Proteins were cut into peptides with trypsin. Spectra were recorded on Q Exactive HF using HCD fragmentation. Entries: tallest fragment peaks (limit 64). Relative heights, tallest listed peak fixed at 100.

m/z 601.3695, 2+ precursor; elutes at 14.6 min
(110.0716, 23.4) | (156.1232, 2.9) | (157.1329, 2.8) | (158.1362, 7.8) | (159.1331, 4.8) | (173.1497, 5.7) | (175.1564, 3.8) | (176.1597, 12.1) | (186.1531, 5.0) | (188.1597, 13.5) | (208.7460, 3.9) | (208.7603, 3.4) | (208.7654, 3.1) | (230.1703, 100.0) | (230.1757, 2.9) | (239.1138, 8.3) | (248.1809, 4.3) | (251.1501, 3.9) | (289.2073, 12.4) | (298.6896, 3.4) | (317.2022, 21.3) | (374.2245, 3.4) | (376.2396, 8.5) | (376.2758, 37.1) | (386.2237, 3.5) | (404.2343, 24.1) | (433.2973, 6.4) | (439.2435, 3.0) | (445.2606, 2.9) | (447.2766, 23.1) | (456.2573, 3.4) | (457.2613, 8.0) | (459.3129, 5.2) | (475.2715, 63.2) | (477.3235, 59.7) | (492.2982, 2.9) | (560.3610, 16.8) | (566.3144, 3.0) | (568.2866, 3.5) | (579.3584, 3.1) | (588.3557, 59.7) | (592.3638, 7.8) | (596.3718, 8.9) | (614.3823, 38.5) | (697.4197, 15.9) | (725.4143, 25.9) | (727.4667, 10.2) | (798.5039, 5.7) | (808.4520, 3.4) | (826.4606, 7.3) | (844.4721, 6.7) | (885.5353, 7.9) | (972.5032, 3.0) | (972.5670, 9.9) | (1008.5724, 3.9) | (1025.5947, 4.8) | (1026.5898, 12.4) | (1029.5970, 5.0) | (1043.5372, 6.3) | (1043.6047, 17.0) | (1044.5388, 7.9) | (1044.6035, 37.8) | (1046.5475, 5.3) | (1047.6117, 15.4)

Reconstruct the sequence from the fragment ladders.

The precursor m/z of 601.3695 at charge 2+ translates to a neutral mass of 1200.724 Da.

Start at 19.018 (water plus a proton) and follow the y series from the C-terminus:
y1 376.2758: +357.2580 = K(+229.16)
y2 477.3235: +101.0477 = T
y3 614.3823: +137.0588 = H
y4 727.4667: +113.0844 = L/I
y5 798.5039: +71.0372 = A
y6 885.5353: +87.0314 = S
Step from the final y ion to the whole peptide (MH+): 316.20 = S with the terminal +229.16

The b-ion series, read from the N-terminus, with a start of 1.007 (one proton):
b1 317.2022: +316.1949 = S with the terminal +229.16
b2 404.2343: +87.0321 = S
b3 475.2715: +71.0372 = A
b4 588.3557: +113.0842 = L/I
b5 725.4143: +137.0586 = H
b6 826.4606: +101.0463 = T
The last b ion falls 357.26 short of MH+ minus water, which corresponds to K(+229.16)

Peptide match (tmt)-SSALHTK(tmt); calc. mass 1200.723 Da. The mass differences alone cannot distinguish L from I.

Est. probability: 99%
Ions assigned:
- H immonium, 110.07
- whole tag, 230.17
- internal-HT, 239.11
- internal-LH, 251.15
- a1, 289.21
- b1, 317.20
- a2, 376.24
- y1, 376.28
- b2-H2O, 386.22
- b2, 404.23
- a3, 447.28
- b3-H2O, 457.26
- y2-H2O, 459.31
- b3, 475.27
- y2, 477.32
- a4, 560.36
- b4, 588.36
- precursor-H2O++, 592.36
- y3-H2O, 596.37
- y3, 614.38
- a5, 697.42
- b5, 725.41
- y4, 727.47
- y5, 798.50
- b6-H2O, 808.45
- b6, 826.46
- y6, 885.54